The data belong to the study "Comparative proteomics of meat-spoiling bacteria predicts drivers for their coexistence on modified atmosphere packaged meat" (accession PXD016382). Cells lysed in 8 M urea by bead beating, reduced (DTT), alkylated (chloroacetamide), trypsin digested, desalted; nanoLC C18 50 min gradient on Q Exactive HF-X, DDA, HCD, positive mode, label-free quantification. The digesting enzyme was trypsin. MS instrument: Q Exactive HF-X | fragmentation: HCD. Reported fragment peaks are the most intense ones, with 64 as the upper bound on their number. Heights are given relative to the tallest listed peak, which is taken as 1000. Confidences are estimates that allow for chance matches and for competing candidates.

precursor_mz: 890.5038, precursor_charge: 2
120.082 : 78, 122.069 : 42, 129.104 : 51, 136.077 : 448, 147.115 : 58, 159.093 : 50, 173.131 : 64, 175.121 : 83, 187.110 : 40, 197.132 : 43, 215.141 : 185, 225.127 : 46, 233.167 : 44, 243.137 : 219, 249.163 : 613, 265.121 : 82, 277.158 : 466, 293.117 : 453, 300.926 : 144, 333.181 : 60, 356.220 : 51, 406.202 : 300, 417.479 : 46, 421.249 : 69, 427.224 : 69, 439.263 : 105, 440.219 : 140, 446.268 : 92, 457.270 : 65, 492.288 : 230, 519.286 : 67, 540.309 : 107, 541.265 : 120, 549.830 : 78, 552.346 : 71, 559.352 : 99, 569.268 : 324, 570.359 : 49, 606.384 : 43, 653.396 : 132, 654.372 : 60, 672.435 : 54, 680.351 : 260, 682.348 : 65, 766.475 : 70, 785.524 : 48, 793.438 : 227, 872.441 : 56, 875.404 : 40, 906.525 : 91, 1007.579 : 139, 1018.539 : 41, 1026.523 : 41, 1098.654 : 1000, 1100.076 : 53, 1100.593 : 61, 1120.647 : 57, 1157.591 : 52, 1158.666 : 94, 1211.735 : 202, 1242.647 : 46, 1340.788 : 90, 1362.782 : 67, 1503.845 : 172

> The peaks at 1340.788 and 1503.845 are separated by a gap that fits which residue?
A gap of 163.057 fits tyrosine (Y), residue mass 163.063.

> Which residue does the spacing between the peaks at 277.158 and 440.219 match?
The residue matching the gap of 163.061 is tyrosine (Y), residue mass 163.063.

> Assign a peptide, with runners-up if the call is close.
YIYELPTDIIILADK
Match confidence: confident

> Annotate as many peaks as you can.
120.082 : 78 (?), 122.069 : 42 (?), 129.104 : 51 (y1-H2O+), 136.077 : 448 (imm. Y), 147.115 : 58 (y1+), 159.093 : 50 (?), 173.131 : 64 (?), 175.121 : 83 (?), 187.110 : 40 (?), 197.132 : 43 (?), 215.141 : 185 (int. EL-CO), 225.127 : 46 (int. EL-H2O), 233.167 : 44 (?), 243.137 : 219 (int. EL), 249.163 : 613 (a2+), 265.121 : 82 (int. YE-CO), 277.158 : 466 (b2+), 293.117 : 453 (int. YE), 300.926 : 144 (?), 333.181 : 60 (y3+), 356.220 : 51 (?), 406.202 : 300 (int. IYE), 417.479 : 46 (?), 421.249 : 69 (?), 427.224 : 69 (int. LPTD), 439.263 : 105 (?), 440.219 : 140 (b3+), 446.268 : 92 (y4+), 457.270 : 65 (?), 492.288 : 230 (?), 519.286 : 67 (int. IYEL), 540.309 : 107 (int. PTDII), 541.265 : 120 (?), 549.830 : 78 (y10++), 552.346 : 71 (?), 559.352 : 99 (y5+), 569.268 : 324 (b4+), 570.359 : 49 (?), 606.384 : 43 (?), 653.396 : 132 (int. PTDIII), 654.372 : 60 (?), 672.435 : 54 (y6+), 680.351 : 260 (?), 682.348 : 65 (b5+), 766.475 : 70 (?), 785.524 : 48 (y7+), 793.438 : 227 (?), 872.441 : 56 (?), 875.404 : 40 (?), 906.525 : 91 (?), 1007.579 : 139 (?), 1018.539 : 41 (?), 1026.523 : 41 (?), 1098.654 : 1000 (y10+), 1100.076 : 53 (?), 1100.593 : 61 (?), 1120.647 : 57 (?), 1157.591 : 52 (?), 1158.666 : 94 (?), 1211.735 : 202 (y11+), 1242.647 : 46 (?), 1340.788 : 90 (y12+), 1362.782 : 67 (?), 1503.845 : 172 (y13+)

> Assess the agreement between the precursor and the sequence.
Calc. m/z 890.4926, error +12.6 ppm.

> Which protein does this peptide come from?
PucR family transcriptional regulator ligand-binding domain-containing protein (KII88_07620, A0AB35G0S5, Leuconostoc gelidum), residues 85 to 99 (other genes whose proteins hold it: 2).